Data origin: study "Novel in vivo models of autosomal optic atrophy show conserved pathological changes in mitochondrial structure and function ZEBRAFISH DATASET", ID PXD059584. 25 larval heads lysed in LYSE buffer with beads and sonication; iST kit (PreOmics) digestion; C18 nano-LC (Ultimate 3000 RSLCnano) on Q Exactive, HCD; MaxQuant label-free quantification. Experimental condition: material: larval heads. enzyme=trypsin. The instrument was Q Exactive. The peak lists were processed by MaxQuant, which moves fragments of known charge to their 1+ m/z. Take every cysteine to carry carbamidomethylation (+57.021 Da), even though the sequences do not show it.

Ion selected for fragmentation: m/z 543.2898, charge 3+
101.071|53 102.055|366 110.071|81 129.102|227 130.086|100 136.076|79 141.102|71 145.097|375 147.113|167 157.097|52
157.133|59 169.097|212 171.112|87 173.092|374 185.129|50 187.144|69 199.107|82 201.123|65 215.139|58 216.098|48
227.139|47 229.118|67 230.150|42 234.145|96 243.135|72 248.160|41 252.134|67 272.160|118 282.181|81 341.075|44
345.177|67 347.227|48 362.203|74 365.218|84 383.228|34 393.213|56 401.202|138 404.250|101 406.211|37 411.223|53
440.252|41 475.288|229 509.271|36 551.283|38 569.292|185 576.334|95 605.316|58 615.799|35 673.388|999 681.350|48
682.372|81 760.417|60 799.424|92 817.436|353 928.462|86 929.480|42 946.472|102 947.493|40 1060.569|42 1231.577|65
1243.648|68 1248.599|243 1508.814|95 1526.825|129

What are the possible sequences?
TAVEPALEGSPTAGSLK, high

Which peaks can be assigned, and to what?
102.055 Imm-E, 129.102 y1-H2O, 130.086 y1-NH3, 141.102 int(PA-CO), 145.097 a2, 147.113 y1, 157.133 int(AL-CO), 169.097 int(PA), 171.112 int(AV), 173.092 b2, 185.129 int(AL), 199.107 int(PT), 201.123 int(SL), 215.139 int(LE-CO), 216.098 int(AGS), 229.118 int(VE), 243.135 int(LE), 272.160 b3, 282.181 int(PAL), 347.227 y3, 401.202 b4, 404.250 y4, 411.223 int(EPAL), 475.288 y5, 551.283 b6-H2O, 569.292 b6, 576.334 y6, 605.316 y13-H2O++, 673.388 y7, 682.372 b7, 760.417 y8, 799.424 y9-H2O, 817.436 y9, 928.462 y10-H2O, 946.472 y10, 1508.814 y16-H2O, 1526.825 y16